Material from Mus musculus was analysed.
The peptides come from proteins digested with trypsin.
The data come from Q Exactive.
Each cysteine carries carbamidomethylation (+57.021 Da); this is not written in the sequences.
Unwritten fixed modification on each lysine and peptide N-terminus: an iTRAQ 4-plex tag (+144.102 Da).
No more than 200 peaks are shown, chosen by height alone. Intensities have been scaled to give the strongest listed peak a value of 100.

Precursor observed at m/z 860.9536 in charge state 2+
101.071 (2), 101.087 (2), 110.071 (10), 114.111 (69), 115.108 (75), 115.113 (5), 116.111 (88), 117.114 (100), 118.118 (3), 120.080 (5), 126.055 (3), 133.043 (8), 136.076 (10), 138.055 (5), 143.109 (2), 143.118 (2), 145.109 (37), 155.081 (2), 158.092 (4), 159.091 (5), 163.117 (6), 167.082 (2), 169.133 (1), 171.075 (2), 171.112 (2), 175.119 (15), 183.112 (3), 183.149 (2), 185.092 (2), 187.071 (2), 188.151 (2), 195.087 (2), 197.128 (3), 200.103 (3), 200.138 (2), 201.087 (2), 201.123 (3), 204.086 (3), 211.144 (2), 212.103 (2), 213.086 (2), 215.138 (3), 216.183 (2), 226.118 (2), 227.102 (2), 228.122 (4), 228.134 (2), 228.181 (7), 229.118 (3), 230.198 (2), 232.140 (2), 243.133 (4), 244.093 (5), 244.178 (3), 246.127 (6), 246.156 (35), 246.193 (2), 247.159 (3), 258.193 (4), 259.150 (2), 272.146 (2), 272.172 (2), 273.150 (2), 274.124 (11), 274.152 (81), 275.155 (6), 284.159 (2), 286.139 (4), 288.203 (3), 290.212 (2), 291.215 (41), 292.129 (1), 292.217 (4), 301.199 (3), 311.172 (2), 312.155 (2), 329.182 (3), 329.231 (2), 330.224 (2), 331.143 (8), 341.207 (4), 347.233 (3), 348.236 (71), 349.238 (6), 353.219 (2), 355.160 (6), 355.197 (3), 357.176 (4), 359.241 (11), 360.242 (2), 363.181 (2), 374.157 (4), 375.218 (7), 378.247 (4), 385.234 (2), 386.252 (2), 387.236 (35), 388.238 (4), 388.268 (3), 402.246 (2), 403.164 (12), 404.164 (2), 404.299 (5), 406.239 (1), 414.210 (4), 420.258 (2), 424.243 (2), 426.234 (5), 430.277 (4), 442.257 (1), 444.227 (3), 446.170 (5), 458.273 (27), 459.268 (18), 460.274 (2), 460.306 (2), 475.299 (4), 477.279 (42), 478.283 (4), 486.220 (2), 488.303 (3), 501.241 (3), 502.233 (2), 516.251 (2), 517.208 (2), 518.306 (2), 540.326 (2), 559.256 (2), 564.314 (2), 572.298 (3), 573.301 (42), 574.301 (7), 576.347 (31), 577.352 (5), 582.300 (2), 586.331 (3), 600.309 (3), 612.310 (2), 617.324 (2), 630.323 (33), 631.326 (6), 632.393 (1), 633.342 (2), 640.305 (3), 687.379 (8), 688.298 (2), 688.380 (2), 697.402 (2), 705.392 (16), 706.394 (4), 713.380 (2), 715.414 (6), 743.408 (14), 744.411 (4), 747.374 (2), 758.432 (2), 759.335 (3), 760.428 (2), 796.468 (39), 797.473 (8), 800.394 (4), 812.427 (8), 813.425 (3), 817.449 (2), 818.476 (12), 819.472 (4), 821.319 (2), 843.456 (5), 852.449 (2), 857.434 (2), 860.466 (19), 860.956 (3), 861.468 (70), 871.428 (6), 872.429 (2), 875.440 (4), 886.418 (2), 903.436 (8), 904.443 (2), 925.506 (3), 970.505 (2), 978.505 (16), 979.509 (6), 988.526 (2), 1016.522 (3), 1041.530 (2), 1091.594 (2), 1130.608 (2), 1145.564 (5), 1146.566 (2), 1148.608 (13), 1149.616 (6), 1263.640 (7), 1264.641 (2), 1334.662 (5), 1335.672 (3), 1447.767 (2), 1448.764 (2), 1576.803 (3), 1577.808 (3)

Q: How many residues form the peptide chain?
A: It contains 13 residues.

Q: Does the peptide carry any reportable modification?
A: The answer is no.

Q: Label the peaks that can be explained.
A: 291.215: y1+, 348.236: y2+, 477.279: y3+, 576.347: y4+, 705.392: y5+, 818.476: y6+, 978.505: y7+, 1091.594: y8+, 1148.608: y9+, 1263.640: y10+, 1447.767: y12+, 274.152: b1+, 387.236: b2+, 458.273: b3+, 573.301: b4+, 630.323: b5+, 743.408: b6+, 903.436: b7+, 1016.522: b8+, 1145.564: b9+, 330.224: y2-H2O+, 459.268: y3-H2O+, 687.379: y5-H2O+, 1130.608: y9-H2O+, 612.310: b5-H2O+, 246.156: a1+, 359.241: a2+, 430.277: a3+, 715.414: a6+, 875.440: a7+, 988.526: a8+, 852.449: p-NH3++, 860.956: p++, 143.118: int. GL-CO, 171.112: int. GL, 187.071: int. AD, 201.123: int. EV-CO, 215.138: int. LE-CO, 229.118: int. EV, 243.133: int. LE, 244.093: int. ADG, 246.127: int. LC-CO, 274.124: int. LC, 286.139: int. DGL, 331.143: int. GLC, 357.176: int. IADG, 403.164: int. CLE, 444.227: int. GLCL, 446.170: int. DGLC, 502.233: int. CLEV, 516.251: int. LCLE, 133.043: imm. C(cam), 145.109: intact tag, 114.111: reporter, 115.108: reporter, 115.113: reporter, 116.111: reporter, 117.114: reporter, 118.118: reporter 13C, 247.159: a1+ 13C, 275.155: b1+ 13C, 292.217: y1+ 13C, 349.238: y2+ 13C, 360.242: a2+ 13C, 388.238: b2+ 13C, 404.164: int. CLE 13C, 460.274: y3-H2O+ 13C, 478.283: y3+ 13C, 574.301: b4+ 13C, 577.352: y4+ 13C, 631.326: b5+ 13C, 688.380: y5-H2O+ 13C, 706.394: y5+ 13C, 744.411: b6+ 13C, 819.472: y6+ 13C, 904.443: b7+ 13C, 979.509: y7+ 13C, 1146.566: b9+ 13C, 1149.616: y9+ 13C, 1264.641: y10+ 13C, 1448.764: y12+ 13C

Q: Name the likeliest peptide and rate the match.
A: EIADGLCLEVEGK (99%)

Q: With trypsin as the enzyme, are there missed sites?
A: None.

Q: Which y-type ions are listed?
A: y1, y2, y3, y4, y5, y6, y7, y8, y9, y10 and y12.